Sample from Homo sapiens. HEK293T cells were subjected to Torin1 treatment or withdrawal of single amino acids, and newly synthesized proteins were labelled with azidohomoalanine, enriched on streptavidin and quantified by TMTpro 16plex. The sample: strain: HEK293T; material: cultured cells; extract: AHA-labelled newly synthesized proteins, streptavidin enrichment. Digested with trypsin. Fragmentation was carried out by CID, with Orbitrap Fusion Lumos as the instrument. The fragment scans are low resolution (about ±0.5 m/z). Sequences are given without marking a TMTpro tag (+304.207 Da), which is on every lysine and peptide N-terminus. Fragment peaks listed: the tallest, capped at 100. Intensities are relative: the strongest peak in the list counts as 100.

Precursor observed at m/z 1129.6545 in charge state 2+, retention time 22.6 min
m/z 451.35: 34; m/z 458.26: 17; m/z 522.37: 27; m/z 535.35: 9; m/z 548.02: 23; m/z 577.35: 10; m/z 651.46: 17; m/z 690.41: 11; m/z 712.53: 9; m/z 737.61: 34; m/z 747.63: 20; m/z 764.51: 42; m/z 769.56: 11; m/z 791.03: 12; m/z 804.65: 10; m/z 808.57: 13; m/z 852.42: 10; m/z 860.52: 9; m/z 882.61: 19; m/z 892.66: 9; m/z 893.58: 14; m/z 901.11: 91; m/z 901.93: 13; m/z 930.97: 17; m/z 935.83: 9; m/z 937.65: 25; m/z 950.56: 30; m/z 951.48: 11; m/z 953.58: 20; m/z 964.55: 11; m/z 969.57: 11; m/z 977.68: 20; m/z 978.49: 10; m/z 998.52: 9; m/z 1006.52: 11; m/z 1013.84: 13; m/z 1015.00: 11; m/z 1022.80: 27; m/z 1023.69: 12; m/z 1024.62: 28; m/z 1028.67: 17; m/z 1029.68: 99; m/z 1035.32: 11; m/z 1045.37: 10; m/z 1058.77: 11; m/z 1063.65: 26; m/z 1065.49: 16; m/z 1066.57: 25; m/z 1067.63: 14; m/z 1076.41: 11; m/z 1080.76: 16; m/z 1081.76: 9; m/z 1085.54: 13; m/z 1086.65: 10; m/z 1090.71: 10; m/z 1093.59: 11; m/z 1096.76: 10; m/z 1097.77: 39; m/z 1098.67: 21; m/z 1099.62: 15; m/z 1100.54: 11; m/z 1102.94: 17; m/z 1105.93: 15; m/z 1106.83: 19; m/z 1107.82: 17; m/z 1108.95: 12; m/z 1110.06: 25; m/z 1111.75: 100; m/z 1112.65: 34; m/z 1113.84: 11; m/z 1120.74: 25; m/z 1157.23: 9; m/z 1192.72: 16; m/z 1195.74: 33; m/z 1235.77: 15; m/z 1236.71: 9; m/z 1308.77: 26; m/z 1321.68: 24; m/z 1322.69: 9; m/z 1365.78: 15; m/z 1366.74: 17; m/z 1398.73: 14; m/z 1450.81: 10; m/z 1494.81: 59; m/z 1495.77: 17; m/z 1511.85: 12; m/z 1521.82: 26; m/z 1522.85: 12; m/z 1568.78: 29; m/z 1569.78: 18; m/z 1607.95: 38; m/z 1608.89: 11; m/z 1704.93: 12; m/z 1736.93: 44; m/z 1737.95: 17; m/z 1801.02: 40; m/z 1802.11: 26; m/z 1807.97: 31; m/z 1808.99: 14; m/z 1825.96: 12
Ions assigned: {"y1 +K": 451.35, "y2 +A": 522.37, "y3 +E": 651.46, "y4 +L": 764.51, "y5 +E": 893.58, "y6 +G": 950.56, "y7 +L": 1063.65, "y8 +E": 1192.72, "y9 +E": 1321.68, "y10 +E": 1450.81, "y11 +A": 1521.82, "b1 +K": 737.61, "b2 +A": 808.57, "b3 +E": 937.65, "b4 +E": 1066.57, "b5 +E": 1195.74, "b6 +L": 1308.77, "b7 +G": 1365.78, "b8 +E": 1494.81, "b9 +L": 1607.95, "b10 +E": 1736.93, "b11 +A": 1807.97, "p-H2O^2": 1120.74, "y6+i": 951.48, "b4+i": 1067.63, "y9+i": 1322.69, "b8+i": 1495.77, "y11+i": 1522.85, "b9+i": 1608.89, "b10+i": 1737.95, "b11+i": 1808.99}
Leading candidate: KAEEELGELEAK
Probability correct: 99%
Also possible: none close
Mods: only the fixed ones
Molecular formula: C81[13C]21H171N17[15N]6O32
Calculated mass: 2257.2987 Da
Precursor error: -1.9 ppm
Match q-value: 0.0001
Protein's organism: Homo sapiens
Residues whose order the peaks leave open: none